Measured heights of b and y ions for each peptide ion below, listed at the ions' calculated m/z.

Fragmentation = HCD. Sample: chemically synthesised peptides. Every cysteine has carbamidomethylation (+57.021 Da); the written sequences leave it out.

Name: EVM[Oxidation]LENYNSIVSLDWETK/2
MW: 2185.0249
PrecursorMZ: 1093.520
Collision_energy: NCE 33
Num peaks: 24
147.1128 72 y1
229.1183 125 b2
248.1605 376 y2
376.1537 682 b3
377.2031 185 y3
489.2378 156 b4
563.2824 651 y4
618.2803 134 b5
678.3093 569 y5
732.3232 86 b6
791.3934 205 y6
878.4254 999 y7
895.3866 111 b7
977.4938 649 y8
1009.4295 13 b8
1090.5779 186 y9
1096.4615 27 b9
1177.6100 261 y10
1209.5457 13 b10
1291.6528 340 y11
1454.7162 149 y12
1568.7592 186 y13
1697.8018 45 y14
1810.8857 16 y15

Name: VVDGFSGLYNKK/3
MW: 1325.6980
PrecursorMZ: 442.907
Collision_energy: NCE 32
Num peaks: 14
147.1128 782 y1
199.1441 271 b2
275.2078 315 y2
389.2507 184 y3
405.2294 260 y7++
478.7636 141 y8++
507.2744 257 y9++
552.3140 343 y4
564.7878 339 y10++
722.4196 556 y6
809.4516 999 y7
956.5200 128 y8
1013.5414 172 y9
1128.5684 133 y10

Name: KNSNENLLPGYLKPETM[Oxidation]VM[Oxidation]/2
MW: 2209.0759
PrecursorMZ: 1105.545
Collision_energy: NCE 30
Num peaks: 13
166.0532 82 y1
265.1216 100 y2
513.2047 69 y4
573.2627 84 b5
687.3057 117 b6
739.3001 511 y6
800.3897 303 b7
867.3951 130 y7
913.4738 999 b8
1230.6113 120 b11
1297.6167 604 y11
1343.6954 130 b12
1471.7904 118 b13